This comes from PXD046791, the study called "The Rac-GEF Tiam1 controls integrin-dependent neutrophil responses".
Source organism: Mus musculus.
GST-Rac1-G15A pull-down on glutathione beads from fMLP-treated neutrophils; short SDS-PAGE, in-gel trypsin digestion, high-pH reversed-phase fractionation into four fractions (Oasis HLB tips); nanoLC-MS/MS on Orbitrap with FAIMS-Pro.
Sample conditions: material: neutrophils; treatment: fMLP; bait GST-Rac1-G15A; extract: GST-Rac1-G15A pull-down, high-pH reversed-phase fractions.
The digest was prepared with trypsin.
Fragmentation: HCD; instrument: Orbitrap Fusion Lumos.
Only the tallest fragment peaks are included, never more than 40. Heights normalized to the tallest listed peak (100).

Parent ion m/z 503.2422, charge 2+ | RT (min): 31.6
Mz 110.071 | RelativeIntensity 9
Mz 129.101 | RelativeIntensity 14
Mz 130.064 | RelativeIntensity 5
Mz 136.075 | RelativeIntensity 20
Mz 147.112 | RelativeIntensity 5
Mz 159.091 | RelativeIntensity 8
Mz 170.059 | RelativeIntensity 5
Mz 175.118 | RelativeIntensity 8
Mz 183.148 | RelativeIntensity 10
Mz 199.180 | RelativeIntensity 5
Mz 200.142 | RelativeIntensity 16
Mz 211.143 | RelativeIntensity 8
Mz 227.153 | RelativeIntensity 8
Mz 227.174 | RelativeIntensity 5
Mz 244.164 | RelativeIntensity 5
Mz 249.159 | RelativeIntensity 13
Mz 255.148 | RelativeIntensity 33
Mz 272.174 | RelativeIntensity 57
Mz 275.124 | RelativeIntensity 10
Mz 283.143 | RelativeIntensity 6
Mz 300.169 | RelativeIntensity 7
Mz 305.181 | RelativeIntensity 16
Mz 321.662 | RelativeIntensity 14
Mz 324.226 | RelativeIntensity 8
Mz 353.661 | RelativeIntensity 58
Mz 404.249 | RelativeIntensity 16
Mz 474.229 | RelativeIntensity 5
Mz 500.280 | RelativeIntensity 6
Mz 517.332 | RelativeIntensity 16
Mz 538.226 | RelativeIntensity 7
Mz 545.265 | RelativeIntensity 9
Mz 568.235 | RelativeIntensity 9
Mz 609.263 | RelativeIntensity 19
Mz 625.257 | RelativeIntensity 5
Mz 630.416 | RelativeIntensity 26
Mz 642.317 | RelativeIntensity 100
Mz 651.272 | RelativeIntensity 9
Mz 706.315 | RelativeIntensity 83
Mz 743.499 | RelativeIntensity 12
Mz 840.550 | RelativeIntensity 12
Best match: WLPAM[+15.9949]SER
Posterior probability: 0.99
Alternatives: none
Mods: oxidation on M5 | Formula: C44H68N12O13S | Calculated mass: 1004.4750 Da | Bonds covered: 4 of 7 | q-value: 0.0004 | Protein match: Beta-galactosidase (lacZ, P00722) | Protein positions: 433-440 | Taxon: Escherichia coli | Neutral mass: 1004.470 Da
Assignments: immonium W at 159.091, y1 at 175.118, a2 at 272.174, b2 at 300.169, y6-CH4SO²⁺ at 321.662, y6²⁺ at 353.661, y4-CH4SO at 474.229, y4 at 538.226, y5-CH4SO at 545.265, y5 at 609.263, y6-CH4SO at 642.317, y6 at 706.315